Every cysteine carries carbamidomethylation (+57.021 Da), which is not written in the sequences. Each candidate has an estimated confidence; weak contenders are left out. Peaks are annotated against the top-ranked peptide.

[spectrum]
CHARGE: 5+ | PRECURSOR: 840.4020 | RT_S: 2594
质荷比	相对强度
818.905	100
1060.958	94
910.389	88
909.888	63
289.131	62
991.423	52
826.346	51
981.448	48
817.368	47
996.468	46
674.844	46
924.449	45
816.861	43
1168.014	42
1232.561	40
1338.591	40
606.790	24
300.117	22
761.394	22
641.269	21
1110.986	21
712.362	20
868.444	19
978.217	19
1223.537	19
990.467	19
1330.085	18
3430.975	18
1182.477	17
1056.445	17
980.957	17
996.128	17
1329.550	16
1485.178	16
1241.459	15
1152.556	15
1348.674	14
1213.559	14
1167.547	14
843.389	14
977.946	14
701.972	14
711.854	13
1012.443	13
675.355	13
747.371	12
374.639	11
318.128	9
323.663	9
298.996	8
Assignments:
289.131: b2+
606.790: b10++
641.269: y5+
711.854: b12++
761.394: b13++
818.905: b14++
826.346: y7+
843.389: y14++
868.444: b15++
980.957: y16++
1060.958: y17++
1329.550: y11+
1330.085: y22-NH3++
1338.591: y22++
Ranking: {"CKPVNTFVHEPLVDVQNVCFQEKVTCKNGQGNCYK at M+1": "probable, 90%"}
Mods: only the fixed ones
Molecular formula: C180H282N52O56S4
Monoisotopic mass: 4195.9700 Da
Intensity explained: 35%
Cleavages seen: 12 of 34
From protein: Ribonuclease pancreatic (RNASE1, P07998)
Measured neutral mass: 4196.974 Da (M+1 peak)
Order not shown by the fragments: C1-K2, P3-E10, P11-L12, Q16-V18, F20-Q21, E22-V24, T25-N28, G29-Q30, G31-K35

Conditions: The sample comes from Homo sapiens. Sample conditions: material: urine; method: MStern blot, Q Exactive, 75 min gradient, DDA. The protease used was trypsin. The technique used to fragment the peptides was HCD.